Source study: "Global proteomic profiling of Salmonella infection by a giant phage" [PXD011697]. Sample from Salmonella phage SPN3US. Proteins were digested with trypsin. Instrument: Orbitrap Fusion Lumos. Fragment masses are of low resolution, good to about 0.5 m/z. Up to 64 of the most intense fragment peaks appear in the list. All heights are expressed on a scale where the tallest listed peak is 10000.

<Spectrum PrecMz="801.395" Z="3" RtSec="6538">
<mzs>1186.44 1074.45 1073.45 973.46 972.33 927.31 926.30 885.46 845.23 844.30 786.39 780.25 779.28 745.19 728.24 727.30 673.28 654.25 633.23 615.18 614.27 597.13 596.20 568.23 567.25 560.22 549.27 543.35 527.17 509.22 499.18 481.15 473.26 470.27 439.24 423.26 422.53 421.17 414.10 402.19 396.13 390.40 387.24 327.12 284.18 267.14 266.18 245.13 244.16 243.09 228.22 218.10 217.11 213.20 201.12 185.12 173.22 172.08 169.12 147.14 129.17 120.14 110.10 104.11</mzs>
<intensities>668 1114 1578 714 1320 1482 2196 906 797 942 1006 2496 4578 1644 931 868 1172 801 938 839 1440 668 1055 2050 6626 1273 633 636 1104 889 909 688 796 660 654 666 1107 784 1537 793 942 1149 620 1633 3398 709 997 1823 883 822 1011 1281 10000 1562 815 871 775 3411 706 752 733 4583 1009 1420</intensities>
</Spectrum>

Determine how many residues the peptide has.
Residues: 20.

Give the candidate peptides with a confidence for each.
1) MIPDNSLSMVQLFFPDPWHK, secure, 99%

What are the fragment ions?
{"H immonium": 110.10, "F immonium": 120.14, "y1-H2O+": 129.17, "y1+": 147.14, "b3++": 172.08, "a2+": 217.11, "b2+": 245.13, "y2-H2O+": 266.18, "y2+": 284.18, "y6++": 390.40, "y3+": 470.27, "y4-H2O+": 549.27, "y4+": 567.25, "y4+ iso1": 568.23, "y6+": 779.28, "y6+ iso1": 780.25, "y7+": 926.30, "y7+ iso1": 927.31, "b9-NH3+": 972.33, "y8+": 1073.45, "y8+ iso1": 1074.45, "y9+": 1186.44}